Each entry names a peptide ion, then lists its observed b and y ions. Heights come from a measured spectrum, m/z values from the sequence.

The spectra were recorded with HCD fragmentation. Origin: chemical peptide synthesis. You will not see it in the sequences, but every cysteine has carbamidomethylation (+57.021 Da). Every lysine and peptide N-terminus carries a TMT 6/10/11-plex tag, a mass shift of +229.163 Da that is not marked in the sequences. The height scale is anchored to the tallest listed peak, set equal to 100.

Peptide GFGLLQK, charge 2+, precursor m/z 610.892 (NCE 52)
287.192(48.0) b1
376.276(25.0) y1
434.260(38.0) b2
491.282(100.0) b3
504.334(17.0) y2
604.366(42.0) b4
617.418(7.0) y3
717.450(10.0) b5
730.502(2.0) y4
787.524(2.0) y5
845.508(2.0) b6

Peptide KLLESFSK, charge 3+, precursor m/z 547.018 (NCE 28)
294.218(15.0) b1^2+
350.760(30.0) b2^2+
376.276(13.0) y1
407.302(77.0) b3^2+
463.308(31.0) y2
471.823(100.0) b4^2+
515.339(50.0) b5^2+
587.428(5.0) b1
588.873(38.0) b6^2+
610.376(18.0) y3
632.389(11.0) b7^2+
697.408(39.0) y4
826.451(26.0) y5
939.535(10.0) y6
1052.619(6.0) y7

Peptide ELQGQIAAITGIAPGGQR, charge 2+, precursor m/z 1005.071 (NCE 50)
175.119(23.0) y1
303.178(2.0) y2
359.213(100.0) b1
417.220(1.0) y4
472.297(33.0) b2
514.273(10.0) y5
585.310(5.0) y6
600.355(27.0) b3
657.377(19.0) b4
698.394(1.0) y7
755.416(2.0) y8
785.435(34.0) b5
898.520(7.0) b6
969.548(7.0) y10
1040.585(3.0) y11
1111.622(1.0) y12

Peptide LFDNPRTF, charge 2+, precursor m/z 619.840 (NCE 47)
166.086(12.0) y1
267.134(8.0) y2
343.254(43.0) b1
423.235(4.0) y3
486.777(2.0) b6^2+
490.323(23.0) b2
520.288(23.0) y4
605.350(100.0) b3
634.331(37.0) y5
719.393(31.0) b4
749.358(6.0) y6
816.445(5.0) b5
896.426(4.0) y7

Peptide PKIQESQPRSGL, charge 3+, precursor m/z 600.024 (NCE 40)
132.102(17.0) y1
189.123(15.0) y2
342.744(64.0) b2^2+
399.286(50.0) b3^2+
463.315(66.0) b4^2+
527.837(59.0) b5^2+
529.309(54.0) y5
571.353(62.0) b6^2+
635.382(100.0) b7^2+
683.908(13.0) b8^2+
744.400(70.0) y7
873.442(44.0) y8
1001.501(37.0) y9
1114.585(30.0) y10

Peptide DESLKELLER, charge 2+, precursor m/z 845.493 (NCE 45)
175.119(100.0) y1
304.162(12.0) y2
345.197(58.0) b1
417.246(13.0) y3
474.240(34.0) b2
516.310(8.0) b5^2+
530.330(31.0) y4
561.272(44.0) b3
580.832(29.0) b6^2+
637.374(11.0) b7^2+
674.356(26.0) b4
693.916(4.0) b8^2+
758.437(2.0) b9^2+
1031.614(7.0) b5
1129.714(3.0) y7
1160.656(11.0) b6
1216.746(8.0) y8
1273.740(4.0) b7
1345.789(11.0) y9
1515.867(9.0) b9

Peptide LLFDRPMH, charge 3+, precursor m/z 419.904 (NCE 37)
156.077(100.0) y1
270.639(7.0) y4^2+
287.117(7.0) y2
343.254(87.0) b1
384.170(15.0) y3
437.771(26.0) b5^2+
456.338(52.0) b2
486.297(18.0) b6^2+
540.271(7.0) y4
551.818(8.0) b7^2+
603.407(13.0) b3
655.298(10.0) y5
718.434(18.0) b4
802.366(12.0) y6
915.451(8.0) y7